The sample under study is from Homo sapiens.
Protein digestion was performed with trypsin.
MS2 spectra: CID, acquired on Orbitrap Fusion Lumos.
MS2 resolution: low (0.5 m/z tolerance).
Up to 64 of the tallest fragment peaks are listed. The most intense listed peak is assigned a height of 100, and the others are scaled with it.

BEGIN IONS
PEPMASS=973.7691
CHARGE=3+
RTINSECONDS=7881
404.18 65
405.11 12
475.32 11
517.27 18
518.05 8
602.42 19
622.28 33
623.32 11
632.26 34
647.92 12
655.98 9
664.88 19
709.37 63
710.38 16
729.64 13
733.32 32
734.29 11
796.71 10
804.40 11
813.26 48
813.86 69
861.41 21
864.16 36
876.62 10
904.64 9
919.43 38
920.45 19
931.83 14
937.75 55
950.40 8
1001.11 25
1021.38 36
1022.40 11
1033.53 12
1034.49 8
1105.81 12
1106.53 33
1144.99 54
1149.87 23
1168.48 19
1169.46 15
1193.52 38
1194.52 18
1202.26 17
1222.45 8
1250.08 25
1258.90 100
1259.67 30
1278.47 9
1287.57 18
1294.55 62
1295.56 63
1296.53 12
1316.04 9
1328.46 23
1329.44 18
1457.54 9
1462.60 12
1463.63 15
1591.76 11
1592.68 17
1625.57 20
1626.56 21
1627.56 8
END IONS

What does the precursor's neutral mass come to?
M = (m/z − 1.00728) × 3 = 2918.285 Da.

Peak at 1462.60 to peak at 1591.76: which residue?
Peak-to-peak difference 129.16; matches glutamate (E), residue mass 129.04.

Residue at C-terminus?
Arginine (R).

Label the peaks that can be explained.
| m/z | ion |
|---|---|
| 404.18 | b2 or y4 |
| 475.32 | b3 |
| 517.27 | y5 |
| 622.28 | b4 |
| 623.32 | b4+i |
| 632.26 | y6 |
| 647.92 | b11^2 |
| 664.88 | y11^2 |
| 709.37 | b5 |
| 710.38 | b5+i |
| 733.32 | y7 |
| 734.29 | y7+i |
| 796.71 | b14^2 |
| 804.40 | y14-H2O^2 |
| 813.26 | y14^2 |
| 861.41 | y8 |
| 864.16 | y15^2 |
| 876.62 | b15^2 |
| 919.43 | b7 |
| 920.45 | b7+i |
| 950.40 | b16^2 |
| 1001.11 | y18^2 |
| 1021.38 | y9 |
| 1022.40 | y9+i |
| 1033.53 | b9 |
| 1034.49 | b9+i |
| 1105.81 | y20^2 |
| 1144.99 | b19^2 |
| 1149.87 | y21^2 |
| 1168.48 | y10 |
| 1169.46 | y10+i |
| 1193.52 | b10 |
| 1194.52 | b10+i |
| 1202.26 | b20^2 |
| 1258.90 | y23^2 or b21^2 |
| 1294.55 | b11 |
| 1295.56 | b11+i |
| 1316.04 | b23^2 |
| 1328.46 | y11 |
| 1329.44 | y11+i |
| 1457.54 | y12 |
| 1462.60 | b13 |
| 1591.76 | b14 |
| 1625.57 | y14 |
| 1626.56 | y14+i |

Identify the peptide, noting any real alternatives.
(tmt)-SSAFSPLGGC(cam)TPAEC(cam)FC(cam)QTDIGGDR, 0.99

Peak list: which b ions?
b3, b4, b5, b7, b9, b10, b11, b13, b14, b15, b16, b19, b20 and b23.

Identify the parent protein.
A-kinase anchor protein 11 (AKAP11, Q9UKA4), residues 452 to 476.